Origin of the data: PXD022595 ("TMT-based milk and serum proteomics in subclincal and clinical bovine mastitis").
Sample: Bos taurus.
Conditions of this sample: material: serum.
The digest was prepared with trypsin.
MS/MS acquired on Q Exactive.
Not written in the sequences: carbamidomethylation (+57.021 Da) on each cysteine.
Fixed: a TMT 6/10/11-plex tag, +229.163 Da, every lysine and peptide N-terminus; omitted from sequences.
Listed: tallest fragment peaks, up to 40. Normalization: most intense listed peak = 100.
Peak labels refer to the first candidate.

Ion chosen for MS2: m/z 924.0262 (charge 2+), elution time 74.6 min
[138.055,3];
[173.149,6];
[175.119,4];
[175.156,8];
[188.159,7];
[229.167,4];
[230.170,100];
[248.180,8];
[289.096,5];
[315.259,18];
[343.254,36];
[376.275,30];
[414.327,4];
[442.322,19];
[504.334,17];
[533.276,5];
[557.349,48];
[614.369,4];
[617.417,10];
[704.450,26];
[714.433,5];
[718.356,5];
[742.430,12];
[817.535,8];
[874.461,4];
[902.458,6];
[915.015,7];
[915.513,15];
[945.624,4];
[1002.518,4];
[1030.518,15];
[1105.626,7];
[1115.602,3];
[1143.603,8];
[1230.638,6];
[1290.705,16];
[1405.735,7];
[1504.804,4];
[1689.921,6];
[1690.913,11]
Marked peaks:
mz,ion
376.275,y1 +K
504.334,y2 +Q
617.417,y3 +L
704.450,y4 +S
817.535,y5 +I
1105.626,y7 +CQ
1290.705,y9 +GQ
1405.735,y10 +D
1504.804,y11 +V
343.254,b1 +L
442.322,b2 +V
557.349,b3 +D
614.369,b4 +G
742.430,b5 +Q
902.458,b6 +C
1030.518,b7 +Q
1143.603,b8 +I
1230.638,b9 +S
315.259,a1
414.327,a2
714.433,a5
874.461,a6
1002.518,a7
1115.602,a8
915.015,parent-H2O++
915.513,parent-NH3++
289.096,internal QC
230.170,cleaved tag
Best candidate: LVDGQCQISLQK - confident
Molecular formula: C74[13C]8H141N19[15N]2O24S | Theoretical neutral mass: 1846.0388 Da | Mass error: -0.5 ppm | Bond coverage: 11 of 11 | Order not shown by the fragments: none